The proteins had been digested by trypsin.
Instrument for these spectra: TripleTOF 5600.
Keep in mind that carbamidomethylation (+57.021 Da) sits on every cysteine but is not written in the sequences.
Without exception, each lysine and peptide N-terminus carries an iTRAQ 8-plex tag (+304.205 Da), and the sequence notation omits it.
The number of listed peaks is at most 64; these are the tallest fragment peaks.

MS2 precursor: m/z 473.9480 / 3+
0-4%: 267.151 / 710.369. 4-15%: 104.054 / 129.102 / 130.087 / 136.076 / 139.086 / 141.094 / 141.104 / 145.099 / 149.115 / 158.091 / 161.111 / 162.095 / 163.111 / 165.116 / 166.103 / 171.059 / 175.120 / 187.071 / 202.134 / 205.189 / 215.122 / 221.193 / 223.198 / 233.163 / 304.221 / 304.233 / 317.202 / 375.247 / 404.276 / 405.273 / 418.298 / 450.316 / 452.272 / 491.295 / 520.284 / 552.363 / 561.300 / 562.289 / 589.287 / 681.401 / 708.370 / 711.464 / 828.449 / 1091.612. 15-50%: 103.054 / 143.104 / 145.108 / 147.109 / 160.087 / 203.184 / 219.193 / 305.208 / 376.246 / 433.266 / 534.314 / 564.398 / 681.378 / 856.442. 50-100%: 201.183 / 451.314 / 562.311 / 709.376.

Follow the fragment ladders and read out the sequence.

Precursor m/z = 473.9480, charge = 3+, neutral mass = 1418.822 Da.

y series read C-terminus first; origin at water plus a proton (19.018):
y1 451.314: +432.296 = K(+304.21)
y2 564.398: +113.084 = L/I
y3 711.464: +147.066 = F
Delta mass, final y ion to intact peptide (MH+): 708.37 = a gap (residues unknown)

Series: b; read from: N-terminus; start: a proton (1.007):
b1 376.246: +375.239 = A with the terminal +304.21
b2 433.266: +57.020 = G
b3 562.311: +129.045 = E
b4 709.376: +147.065 = F
b5 856.442: +147.066 = F
Subtracting water and the last b ion from MH+: 545.38 = possibly K(+304.21) + L/I (order not shown)

Peptide: AGEFFLK | calculated mass: 1418.838 Da. The steps do not tell L from I, so the letters chosen there are not shown by the ladders.

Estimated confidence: 99%
Assigned peaks: {"internal GE": 187.071, "tag ion": 305.208, "b_1": 376.246, "a_2": 405.273, "b_2": 433.266, "y_1": 451.314, "a_3": 534.314, "b_3": 562.311, "y_2": 564.398, "a_4": 681.378, "b_4": 709.376, "y_3": 711.464, "a_5": 828.449, "b_5": 856.442}